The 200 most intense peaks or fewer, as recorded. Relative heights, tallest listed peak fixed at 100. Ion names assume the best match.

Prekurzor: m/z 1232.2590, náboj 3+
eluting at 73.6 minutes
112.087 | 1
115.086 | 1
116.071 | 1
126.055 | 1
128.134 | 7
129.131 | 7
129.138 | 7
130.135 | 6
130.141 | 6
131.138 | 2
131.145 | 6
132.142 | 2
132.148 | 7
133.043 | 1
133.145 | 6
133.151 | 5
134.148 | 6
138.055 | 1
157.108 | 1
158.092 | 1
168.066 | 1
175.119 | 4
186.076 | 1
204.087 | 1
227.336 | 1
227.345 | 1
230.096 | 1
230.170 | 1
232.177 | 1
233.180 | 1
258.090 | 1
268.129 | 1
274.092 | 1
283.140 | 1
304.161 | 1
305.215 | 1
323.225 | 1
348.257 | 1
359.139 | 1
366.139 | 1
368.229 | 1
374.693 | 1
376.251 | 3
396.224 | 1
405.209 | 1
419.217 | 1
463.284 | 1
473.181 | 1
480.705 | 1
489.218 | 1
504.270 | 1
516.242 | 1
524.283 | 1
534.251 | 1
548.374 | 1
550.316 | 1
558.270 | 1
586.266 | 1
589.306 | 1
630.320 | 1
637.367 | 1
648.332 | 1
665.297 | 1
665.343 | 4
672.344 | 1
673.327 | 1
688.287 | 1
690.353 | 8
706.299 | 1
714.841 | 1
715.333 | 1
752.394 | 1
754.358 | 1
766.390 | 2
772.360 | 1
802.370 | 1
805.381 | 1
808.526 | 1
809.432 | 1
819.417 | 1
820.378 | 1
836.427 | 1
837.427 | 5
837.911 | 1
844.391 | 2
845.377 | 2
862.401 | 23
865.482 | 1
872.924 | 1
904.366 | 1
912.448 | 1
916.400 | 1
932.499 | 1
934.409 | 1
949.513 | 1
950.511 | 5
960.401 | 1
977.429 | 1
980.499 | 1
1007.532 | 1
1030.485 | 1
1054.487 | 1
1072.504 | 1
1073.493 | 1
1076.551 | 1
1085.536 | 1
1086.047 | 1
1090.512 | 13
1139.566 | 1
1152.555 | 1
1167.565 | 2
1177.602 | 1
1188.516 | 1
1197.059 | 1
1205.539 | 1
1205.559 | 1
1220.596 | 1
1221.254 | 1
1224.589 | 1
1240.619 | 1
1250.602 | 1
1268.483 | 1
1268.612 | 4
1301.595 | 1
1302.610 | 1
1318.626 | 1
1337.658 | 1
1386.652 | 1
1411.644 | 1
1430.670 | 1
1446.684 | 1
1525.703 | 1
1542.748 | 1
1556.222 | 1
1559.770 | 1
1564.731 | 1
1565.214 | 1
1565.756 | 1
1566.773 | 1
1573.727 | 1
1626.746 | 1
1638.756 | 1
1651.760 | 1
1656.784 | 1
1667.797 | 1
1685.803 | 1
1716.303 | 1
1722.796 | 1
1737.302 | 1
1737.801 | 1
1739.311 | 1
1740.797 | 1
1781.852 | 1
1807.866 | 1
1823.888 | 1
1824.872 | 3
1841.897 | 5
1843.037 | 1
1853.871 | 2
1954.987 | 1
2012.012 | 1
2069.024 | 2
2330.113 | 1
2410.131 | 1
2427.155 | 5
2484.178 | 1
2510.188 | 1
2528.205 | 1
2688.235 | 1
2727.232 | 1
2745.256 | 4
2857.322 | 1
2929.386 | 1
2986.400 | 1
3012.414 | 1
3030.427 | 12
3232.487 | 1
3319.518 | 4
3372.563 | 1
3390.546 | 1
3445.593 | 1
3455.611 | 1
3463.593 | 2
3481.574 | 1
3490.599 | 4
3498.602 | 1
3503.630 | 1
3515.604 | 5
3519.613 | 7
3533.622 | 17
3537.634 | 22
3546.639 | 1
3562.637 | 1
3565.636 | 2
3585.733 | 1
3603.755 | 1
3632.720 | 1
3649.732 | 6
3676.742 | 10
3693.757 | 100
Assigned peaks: 175.119: y(1)+, 304.161: y(2)+, 405.209: y(3)+, 534.251: y(4)+, 690.353: y(5)+, 805.381: y(6)+, 862.401: y(7)+, 977.429: y(8)+, 489.218: y(8)++, 1090.512: y(9)+, 1205.539: y(10)+, 1318.626: y(11)+, 1446.684: y(12)+, 1559.770: y(13)+, 872.924: y(15)++, 1841.897: y(16)+, 1954.987: y(17)+, 2012.012: y(18)+, 2069.024: y(19)+, 1085.536: y(20)++, 2330.113: y(21)+, 2427.155: y(22)+, 2528.205: y(23)+, 2688.235: y(24)+, 2745.256: y(25)+, 2929.386: y(27)+, 3030.427: y(28)+, 3232.487: y(30)+, 3319.518: y(31)+, 376.251: b(1)+, 463.284: b(2)+, 550.316: b(3)+, 665.343: b(4)+, 766.390: b(5)+, 837.427: b(6)+, 950.511: b(7)+, 1007.532: b(8)+, 1167.565: b(9)+, 1268.612: b(10)+, 1525.703: b(12)+, 1626.746: b(13)+, 1740.797: b(15)+, 1853.871: b(16)+, 157.108: y(1)-H2O+, 158.092: y(1)-NH3+, 516.242: y(4)-H2O+, 672.344: y(5)-H2O+, 673.327: y(5)-NH3+, 844.391: y(7)-H2O+, 845.377: y(7)-NH3+, 960.401: y(8)-NH3+, 480.705: y(8)-NH3++, 1072.504: y(9)-H2O+, 1073.493: y(9)-NH3+, 1188.516: y(10)-NH3+, 1301.595: y(11)-NH3+, 714.841: y(12)-H2O++, 715.333: y(12)-NH3++, 1542.748: y(13)-NH3+, 1656.784: y(14)-NH3+, 1823.888: y(16)-H2O+, 1824.872: y(16)-NH3+, 912.448: y(16)-H2O++, 2410.131: y(22)-NH3+, 1205.559: y(22)-NH3++, 2510.188: y(23)-H2O+, 2727.232: y(25)-H2O+, 3012.414: y(28)-H2O+, 1651.760: y(31)-NH3++, 819.417: b(6)-H2O+, 932.499: b(7)-H2O+, 1250.602: b(10)-H2O+, 3503.630: b(31)-NH3+, 348.257: a(1)+, 809.432: a(6)+, 1139.566: a(9)+, 1240.619: a(10)+, 283.140: int(PAN), 359.139: int(C[Carbamidomethyl]TP), 396.224: int(LPAN), 473.181: int(PC[Carbamidomethyl]TGG), 524.283: int(PANIQ), 586.266: int(PC[Carbamidomethyl]TGGL), 637.367: int(PANIQL), 112.087: Imm-R-NH3, 133.043: Imm-C(cam), 305.215: whole tag, 128.134: reporter ion, 129.131: reporter ion, 129.138: reporter ion, 130.135: reporter ion, 130.141: reporter ion, 131.138: reporter ion, 131.145: reporter ion, 132.142: reporter ion, 132.148: reporter ion, 133.145: reporter ion, 133.151: reporter ion, 134.148: reporter ion, 1086.047: y(20)++ isotope
Proposed peptides: {"[TMTpro]-ASSDTAIGC[Carbamidomethyl]TPC[Carbamidomethyl]TGGLPANIQLDIDGDRETER": "near certain, 99%"}
Mods: a TMTpro tag on the N-terminus, carbamidomethylation on C9 and carbamidomethylation on C12 | Elemental formula: C144[13C]7H249N43[15N]2O58S2 | Explained intensity: 51% | Cleavages seen: 30 of 31 | Protein match: Ras GTPase-activating protein 3 (Rasa3, Q9QYJ2) | Species: Rattus norvegicus

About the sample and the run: The sample is from Rattus norvegicus. Experimental condition: material: hippocampus; time: aged (70 weeks old at start); tmt mix: ethanol gavage and water gavage rats; fraction: 15. Proteins were subjected to digestion with trypsin. The instrument in this experiment was Q Exactive HF.